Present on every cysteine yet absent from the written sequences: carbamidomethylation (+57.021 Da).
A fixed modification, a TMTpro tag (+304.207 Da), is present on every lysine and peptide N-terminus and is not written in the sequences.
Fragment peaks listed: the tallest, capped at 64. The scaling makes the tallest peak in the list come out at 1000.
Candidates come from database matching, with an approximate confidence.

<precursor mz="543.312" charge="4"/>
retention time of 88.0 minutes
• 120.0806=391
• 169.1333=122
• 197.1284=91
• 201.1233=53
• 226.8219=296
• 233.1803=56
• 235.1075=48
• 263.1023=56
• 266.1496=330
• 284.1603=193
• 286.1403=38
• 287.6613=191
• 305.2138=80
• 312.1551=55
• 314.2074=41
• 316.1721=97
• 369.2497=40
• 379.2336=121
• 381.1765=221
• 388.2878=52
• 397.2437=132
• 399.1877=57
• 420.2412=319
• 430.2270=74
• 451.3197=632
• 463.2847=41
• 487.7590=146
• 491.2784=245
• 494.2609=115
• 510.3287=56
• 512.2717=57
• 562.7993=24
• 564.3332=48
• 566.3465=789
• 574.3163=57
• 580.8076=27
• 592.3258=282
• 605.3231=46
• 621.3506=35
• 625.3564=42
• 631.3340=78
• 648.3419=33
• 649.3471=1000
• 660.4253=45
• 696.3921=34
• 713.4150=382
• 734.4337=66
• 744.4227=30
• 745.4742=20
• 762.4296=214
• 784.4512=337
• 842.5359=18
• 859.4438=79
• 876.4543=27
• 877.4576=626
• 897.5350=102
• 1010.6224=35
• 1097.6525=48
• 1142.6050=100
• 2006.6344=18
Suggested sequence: DATGIDPVSLIAFDK (near certain)
Modifications: only the fixed ones
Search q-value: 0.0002
Measured neutral mass: 2169.219 Da
Order not fixed by the main ion series: P7-V8
Peak labels: 451.3197 = y1 | 566.3465 = y2 | 713.4150 = y3 | 784.4512 = y4 | 897.5350 = y5 | 1010.6224 = y6 | 1097.6525 = y7 | 420.2412 = b1 | 491.2784 = b2 | 592.3258 = b3 | 649.3471 = b4 | 762.4296 = b5 | 877.4576 = b6 | 696.3921 = y3-NH3 | 574.3163 = b3-H2O | 631.3340 = b4-H2O | 744.4227 = b5-H2O | 859.4438 = b6-H2O | 1142.6050 = b9-H2O | 463.2847 = a2 | 564.3332 = a3 | 621.3506 = a4 | 734.4337 = a5 | 169.1333 = PV-CO internal | 197.1284 = PV internal | 201.1233 = SL internal | 235.1075 = FD-CO internal | 263.1023 = FD internal | 266.1496 = PVS-H2O internal | 284.1603 = PVS internal | 286.1403 = GID internal | 312.1551 = DPV internal | 314.2074 = SLI internal | 397.2437 = PVSL internal | 399.1877 = DPVS internal | 510.3287 = PVSLI internal | 120.0806 = imm(F) | 305.2138 = whole tag

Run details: Protein cleavage by trypsin. Mass spectrometer used: Orbitrap Fusion Lumos.